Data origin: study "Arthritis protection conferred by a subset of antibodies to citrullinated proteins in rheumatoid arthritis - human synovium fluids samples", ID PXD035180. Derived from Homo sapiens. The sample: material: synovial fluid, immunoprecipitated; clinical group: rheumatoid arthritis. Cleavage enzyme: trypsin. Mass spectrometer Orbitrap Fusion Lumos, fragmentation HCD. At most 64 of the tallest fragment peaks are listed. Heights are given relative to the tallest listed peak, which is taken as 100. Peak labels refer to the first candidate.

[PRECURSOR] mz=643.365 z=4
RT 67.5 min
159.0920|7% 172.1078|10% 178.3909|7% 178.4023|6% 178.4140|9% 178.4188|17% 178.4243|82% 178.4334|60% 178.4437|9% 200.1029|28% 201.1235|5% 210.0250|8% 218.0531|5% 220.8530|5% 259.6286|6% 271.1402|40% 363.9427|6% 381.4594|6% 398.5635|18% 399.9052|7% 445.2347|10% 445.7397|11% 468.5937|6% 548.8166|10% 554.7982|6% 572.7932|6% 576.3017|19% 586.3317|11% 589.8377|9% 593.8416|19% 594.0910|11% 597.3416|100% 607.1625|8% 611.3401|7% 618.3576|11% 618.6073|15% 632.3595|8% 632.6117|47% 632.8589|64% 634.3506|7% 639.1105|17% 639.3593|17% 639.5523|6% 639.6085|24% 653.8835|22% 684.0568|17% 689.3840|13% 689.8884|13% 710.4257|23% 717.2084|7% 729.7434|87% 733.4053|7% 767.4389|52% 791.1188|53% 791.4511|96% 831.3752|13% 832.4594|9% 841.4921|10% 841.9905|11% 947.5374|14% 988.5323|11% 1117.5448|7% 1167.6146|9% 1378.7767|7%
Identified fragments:
a2: 172.1078
b2: 200.1029
b3: 271.1402
y10 3+: 398.5635
b8 2+: 445.2347
b8 2+ M+1: 445.7397
y9 2+: 548.8166
b10 2+: 576.3017
y10 2+: 597.3416
y21 4+: 618.3576
y21 4+ M+1: 618.6073
p-NH3 4+: 639.1105
p-NH3 4+ M+1: 639.3593
p-NH3 4+ M+2: 639.6085
y11 2+: 653.8835
y17 3+: 684.0568
b12 2+: 689.3840
b12 2+ M+1: 689.8884
y12 2+: 710.4257
y18 3+: 729.7434
y19 3+: 767.4389
y20 3+: 791.1188
y20 3+ M+1: 791.4511
y14 2+: 841.4921
y14 2+ M+1: 841.9905
y16 2+: 947.5374
b9: 988.5323
Best candidate: (+43.01)-GVALHRPDVYLLPPAREQLNLR
Confidence: 0.80
Other possibilities: anything else (0.20)
Measured neutral mass: 2569.431 Da